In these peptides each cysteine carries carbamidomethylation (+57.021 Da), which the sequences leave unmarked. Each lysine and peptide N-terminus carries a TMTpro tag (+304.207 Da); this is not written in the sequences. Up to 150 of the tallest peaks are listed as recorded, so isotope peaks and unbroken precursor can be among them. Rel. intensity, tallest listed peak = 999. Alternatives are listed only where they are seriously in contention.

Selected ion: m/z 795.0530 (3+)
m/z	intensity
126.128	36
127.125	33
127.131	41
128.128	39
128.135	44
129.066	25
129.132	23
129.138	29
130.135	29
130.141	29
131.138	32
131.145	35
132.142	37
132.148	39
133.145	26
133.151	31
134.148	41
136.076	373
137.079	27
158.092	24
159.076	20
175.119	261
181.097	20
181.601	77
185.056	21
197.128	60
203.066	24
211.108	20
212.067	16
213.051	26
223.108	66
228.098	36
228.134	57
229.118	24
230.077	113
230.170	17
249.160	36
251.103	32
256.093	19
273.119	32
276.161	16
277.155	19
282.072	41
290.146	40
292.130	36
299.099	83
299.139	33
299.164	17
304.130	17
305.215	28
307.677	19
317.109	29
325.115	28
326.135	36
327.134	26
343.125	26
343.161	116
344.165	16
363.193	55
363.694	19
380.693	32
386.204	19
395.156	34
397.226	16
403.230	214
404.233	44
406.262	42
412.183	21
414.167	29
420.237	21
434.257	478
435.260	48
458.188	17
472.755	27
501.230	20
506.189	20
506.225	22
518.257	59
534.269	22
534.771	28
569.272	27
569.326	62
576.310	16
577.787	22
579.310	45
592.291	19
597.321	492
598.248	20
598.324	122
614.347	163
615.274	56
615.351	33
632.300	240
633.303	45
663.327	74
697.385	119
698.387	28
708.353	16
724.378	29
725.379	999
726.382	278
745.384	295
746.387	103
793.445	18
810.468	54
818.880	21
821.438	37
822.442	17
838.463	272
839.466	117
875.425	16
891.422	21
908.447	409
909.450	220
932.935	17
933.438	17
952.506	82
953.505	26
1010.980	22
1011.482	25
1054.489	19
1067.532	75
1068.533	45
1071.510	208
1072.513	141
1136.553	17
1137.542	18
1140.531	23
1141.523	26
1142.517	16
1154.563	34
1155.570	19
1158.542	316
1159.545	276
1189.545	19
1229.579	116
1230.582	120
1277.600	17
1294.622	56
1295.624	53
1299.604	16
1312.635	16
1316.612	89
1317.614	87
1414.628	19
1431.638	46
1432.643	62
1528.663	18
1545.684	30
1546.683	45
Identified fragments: b3 725.379, b2 597.321, b1 434.257, y7 908.447, imm. Y 136.076, y9 1158.542, y6 745.384, b3 M+1 726.382, y9 M+1 1159.545, b4 838.463, y1 175.119, y5 632.300, y7 M+1 909.450, y3 403.230, y8 1071.510, y8 M+1 1072.513, b2 M+1 598.324, y10 M+1 1230.582, a3 697.385, b4 M+1 839.466, int(LND) 343.161, y10 1229.579, int(ND) 230.077, y6 M+1 746.387, y11 1316.612, y11 M+1 1317.614, int(NDS-H2O) 299.099, b5 952.506, b6 1067.532, int(SY-CO) 223.108, a2 569.326, y12 M+1 1432.643, y4 518.257, int(LN) 228.134, b9-H2O 1294.622, y5-NH3 615.274, a4 810.468, b9-H2O M+1 1295.624, b1 M+1 435.260, y12 1431.638, y5 M+1 633.303, b6 M+1 1068.533, y13 M+1 1546.683, b2-H2O 579.310, tag reporter 128.135, y3 M+1 404.233, a1 406.262, tag reporter 127.131, tag reporter 134.148, y2 290.146, tag reporter 128.128, tag reporter 132.148, b4-NH3 821.438, tag reporter 132.142, int(YL-CO) 249.160, int(YQ) 292.130, tag reporter 126.128, tag reporter 131.145, b7 1154.563, int(YY-CO) 299.139, tag reporter 127.125, int(SY) 251.103, y2-NH3 273.119, tag reporter 131.138, tag reporter 133.151, y13 1545.684, tag reporter 130.135, tag reporter 130.141, tag reporter 129.138, int(SYY) 414.167, int(NDS) 317.109, a3 M+1 698.387, tag ion 305.215, imm. Y M+1 137.079, int(YY) 327.134, b5 M+1 953.505, tag reporter 133.145, y9-NH3 1141.523, int(DS) 203.066, int(DL) 229.118, y1-NH3 158.092, y9-H2O 1140.531, tag reporter 129.132, int(YLND) 506.225, y7-NH3 891.422, int(DS-H2O) 185.056, int(SA) 159.076, y4-NH3 501.230, y8-NH3 1054.489, b7 M+1 1155.570, int(YL) 277.155, y3-NH3 386.204, y13-NH3 1528.663, b7-NH3 1137.542, int(NDLD) 458.188, b7-H2O 1136.553, b4-NH3 M+1 822.442, b9 1312.635, b3-NH3 708.353, y9-NH3 M+1 1142.517, int(LND) M+1 344.165
Best match: EYQLNDSASYYLNDLDR
Certainty: confident
Molecular formula: C98[13C]7H156N24[15N]2O37
Monoisotopic mass: 2382.1300 Da
Backbone bonds with an ion: 16 of 16
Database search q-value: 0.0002
Species: Mus musculus
Order not shown by the fragments: none

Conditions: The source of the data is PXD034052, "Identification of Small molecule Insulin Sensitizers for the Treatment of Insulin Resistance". Material from Mus musculus was analysed. Conditions of this sample: multiplex: pooled TMTpro-16plex channels of mixed experimental conditions. Proteins were subjected to digestion with trypsin. Spectra from Orbitrap Eclipse, fragmentation method HCD.